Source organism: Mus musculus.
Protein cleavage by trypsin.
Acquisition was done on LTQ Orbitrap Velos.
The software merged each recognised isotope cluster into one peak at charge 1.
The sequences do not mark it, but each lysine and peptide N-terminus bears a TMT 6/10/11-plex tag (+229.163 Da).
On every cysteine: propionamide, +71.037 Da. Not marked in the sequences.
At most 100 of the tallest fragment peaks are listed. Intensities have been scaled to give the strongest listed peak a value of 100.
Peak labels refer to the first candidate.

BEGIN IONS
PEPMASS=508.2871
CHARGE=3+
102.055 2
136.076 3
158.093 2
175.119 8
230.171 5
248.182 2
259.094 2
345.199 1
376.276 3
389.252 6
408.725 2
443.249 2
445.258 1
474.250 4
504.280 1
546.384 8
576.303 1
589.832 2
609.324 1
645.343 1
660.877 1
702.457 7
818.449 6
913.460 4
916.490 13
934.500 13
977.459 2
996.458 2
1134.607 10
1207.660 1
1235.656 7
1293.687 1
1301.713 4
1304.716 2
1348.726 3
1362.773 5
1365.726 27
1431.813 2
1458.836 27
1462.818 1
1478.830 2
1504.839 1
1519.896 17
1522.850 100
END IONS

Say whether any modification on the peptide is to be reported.
No modification to report.

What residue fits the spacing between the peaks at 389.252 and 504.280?
The interval measures 115.028 and matches aspartate (D), residue mass 115.027.

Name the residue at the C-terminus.
Residue: arginine (R).

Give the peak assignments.
  175.12 y1
  389.25 y3
  504.28 y4
  589.83 y8++
  345.20 b1
  702.46 b2
  1134.61 b6
  1235.66 b7
  158.09 y1-NH3
  609.32 b7-H2O++
  1207.66 a7
  1522.85 p
  102.06 imm. E
  230.17 intact tag

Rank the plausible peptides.
DKTSEDTIR
Match confidence: 0.99

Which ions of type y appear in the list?
y1, y3, y4 and y8.

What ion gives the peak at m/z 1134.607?
m/z 1134.607 is assigned as b6, that is, the first 6 residues (DKTSED), charge 1+.

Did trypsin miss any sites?
Yes; the enzyme missed 1, after K2.

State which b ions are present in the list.
b1, b2, b6 and b7.